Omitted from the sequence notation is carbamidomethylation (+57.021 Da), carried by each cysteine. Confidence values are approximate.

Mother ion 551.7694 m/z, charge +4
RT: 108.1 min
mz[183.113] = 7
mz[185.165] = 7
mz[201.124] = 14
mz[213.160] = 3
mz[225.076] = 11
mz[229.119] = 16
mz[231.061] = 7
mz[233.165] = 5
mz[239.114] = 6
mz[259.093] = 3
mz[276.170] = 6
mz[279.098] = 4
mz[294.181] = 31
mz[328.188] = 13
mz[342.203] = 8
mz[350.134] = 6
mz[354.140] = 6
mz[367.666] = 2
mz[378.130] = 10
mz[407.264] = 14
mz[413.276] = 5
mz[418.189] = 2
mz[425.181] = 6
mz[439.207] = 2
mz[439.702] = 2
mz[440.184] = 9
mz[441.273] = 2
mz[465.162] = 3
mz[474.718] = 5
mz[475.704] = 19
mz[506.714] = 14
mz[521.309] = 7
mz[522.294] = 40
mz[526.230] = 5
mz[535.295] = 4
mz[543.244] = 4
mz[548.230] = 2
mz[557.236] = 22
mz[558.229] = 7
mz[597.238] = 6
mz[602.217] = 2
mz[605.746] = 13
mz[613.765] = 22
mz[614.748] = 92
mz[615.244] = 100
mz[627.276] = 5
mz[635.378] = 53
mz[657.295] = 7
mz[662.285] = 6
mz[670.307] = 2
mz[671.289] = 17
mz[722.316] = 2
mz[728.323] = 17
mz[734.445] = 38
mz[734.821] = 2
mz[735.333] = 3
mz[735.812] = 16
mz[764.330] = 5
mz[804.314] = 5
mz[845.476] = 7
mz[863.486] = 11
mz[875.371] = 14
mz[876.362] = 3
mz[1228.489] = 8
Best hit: [Carbamyl]-M[Oxidation]ARTAGDTLDVFTMIDIFK
Certainty: 85%
Also possible: [Carbamyl]-MARTAGDTLDVFTM[Oxidation]IDIFK (5%)
These differ only in where the modification sits.
Formula: C96H154N24O31S2
Precursor mass error: -7.6 ppm
Share of listed intensity explained: 18%
Cleavages seen: 5 of 18
Organism: Homo sapiens
Neutral mass: 2203.048 Da
Explained peaks, assuming the first: {"y5": 635.38, "y4": 522.29, "y2": 294.18, "y3": 407.26, "y2-H2O": 276.17, "b3": 418.19}

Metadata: Species: Homo sapiens. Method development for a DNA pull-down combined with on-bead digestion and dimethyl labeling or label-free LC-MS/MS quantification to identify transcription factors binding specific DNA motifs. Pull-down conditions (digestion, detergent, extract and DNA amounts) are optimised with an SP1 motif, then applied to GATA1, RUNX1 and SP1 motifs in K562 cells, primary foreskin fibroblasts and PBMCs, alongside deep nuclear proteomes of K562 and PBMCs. Conditions of this sample: treatment: SP1 motif DNA; method: label-free. The experiment used HCD for fragmentation.